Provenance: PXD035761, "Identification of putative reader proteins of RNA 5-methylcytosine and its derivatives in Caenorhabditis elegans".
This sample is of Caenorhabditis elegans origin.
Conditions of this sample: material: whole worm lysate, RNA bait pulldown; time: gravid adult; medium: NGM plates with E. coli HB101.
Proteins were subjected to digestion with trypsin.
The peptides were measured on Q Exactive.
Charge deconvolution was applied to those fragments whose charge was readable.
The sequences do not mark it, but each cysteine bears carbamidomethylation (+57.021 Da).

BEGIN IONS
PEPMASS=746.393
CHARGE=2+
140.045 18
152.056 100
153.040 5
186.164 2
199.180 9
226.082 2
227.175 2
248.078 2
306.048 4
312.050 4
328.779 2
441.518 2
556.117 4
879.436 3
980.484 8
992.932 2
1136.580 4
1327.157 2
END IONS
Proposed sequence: LIEGVTGEQNIYR
Estimated confidence: high, 90%
Modifications: none
Cleavages seen: 4 of 12
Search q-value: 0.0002
Source protein: VWFA domain-containing protein (vwa-8, Q19346)
Protein positions: 1583-1595
Organism: Caenorhabditis elegans
Precursor neutral mass: 1490.771 Da
What each peak is: 199.180 = a(2) | 227.175 = b(2) | 879.436 = y(7) | 980.484 = y(8) | 1136.580 = y(10)